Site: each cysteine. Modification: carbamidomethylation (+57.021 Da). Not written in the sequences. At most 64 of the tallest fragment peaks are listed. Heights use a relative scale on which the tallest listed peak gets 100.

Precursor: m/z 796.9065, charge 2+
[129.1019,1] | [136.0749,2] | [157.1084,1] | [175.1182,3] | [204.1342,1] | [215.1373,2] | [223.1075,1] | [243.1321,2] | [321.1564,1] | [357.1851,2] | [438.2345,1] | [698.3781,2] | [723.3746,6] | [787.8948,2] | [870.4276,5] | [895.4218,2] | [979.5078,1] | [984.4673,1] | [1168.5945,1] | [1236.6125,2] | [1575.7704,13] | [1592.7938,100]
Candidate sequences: {"RAEVIEGDNLASYR": 0.90}
Mods: none | Monoisotopic mass: 1591.7954 Da | Precursor error: +1.9 ppm | Bonds covered: 6 of 13 | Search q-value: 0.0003 | Observed mass: 1591.798 Da
Marked peaks: 175.12 -> y1; 723.37 -> y6; 895.42 -> y8; 1236.61 -> y11; 357.19 -> b3; 698.38 -> b6; 870.43 -> b8; 984.47 -> b9; 1168.59 -> b11; 157.11 -> y1-H2O; 321.16 -> y2-NH3; 787.89 -> prec-H2O++; 1592.79 -> prec; 136.07 -> imm Y

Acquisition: Proteins were digested with trypsin. Note that the instrument was Q Exactive. Note that fragments of known charge are reported as if singly charged.